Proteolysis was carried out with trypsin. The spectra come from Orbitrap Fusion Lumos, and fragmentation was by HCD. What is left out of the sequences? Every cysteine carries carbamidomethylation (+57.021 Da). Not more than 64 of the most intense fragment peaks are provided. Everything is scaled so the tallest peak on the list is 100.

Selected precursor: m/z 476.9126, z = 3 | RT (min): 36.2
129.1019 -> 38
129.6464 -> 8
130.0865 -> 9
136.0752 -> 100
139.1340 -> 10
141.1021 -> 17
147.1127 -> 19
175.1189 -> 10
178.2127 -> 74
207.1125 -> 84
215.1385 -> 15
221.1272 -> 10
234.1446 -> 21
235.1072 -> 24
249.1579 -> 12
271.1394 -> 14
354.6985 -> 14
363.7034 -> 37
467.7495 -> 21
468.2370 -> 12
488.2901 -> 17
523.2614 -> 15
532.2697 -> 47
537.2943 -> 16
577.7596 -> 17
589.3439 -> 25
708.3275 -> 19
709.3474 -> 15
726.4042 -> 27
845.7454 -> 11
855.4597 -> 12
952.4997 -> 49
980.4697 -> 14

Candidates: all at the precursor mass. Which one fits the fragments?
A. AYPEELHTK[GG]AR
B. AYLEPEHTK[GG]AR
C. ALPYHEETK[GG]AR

Answer B: AYLEPEHTK[GG]AR. Matched fragment ions of the b and y series: 6 for A, 8 for B and 3 for C.

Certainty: 0.99
Peak labels: Imm-Y (136.0752) | y1 (175.1189) | a2 (207.1125) | b2 (235.1072) | y5-H2O²⁺ (354.6985) | y5²⁺ (363.7034) | y7-H2O²⁺ (467.7495) | y7-NH3²⁺ (468.2370) | y3 (488.2901) | y8-H2O²⁺ (532.2697) | y4 (589.3439) | y5 (726.4042) | y6 (855.4597) | y7 (952.4997)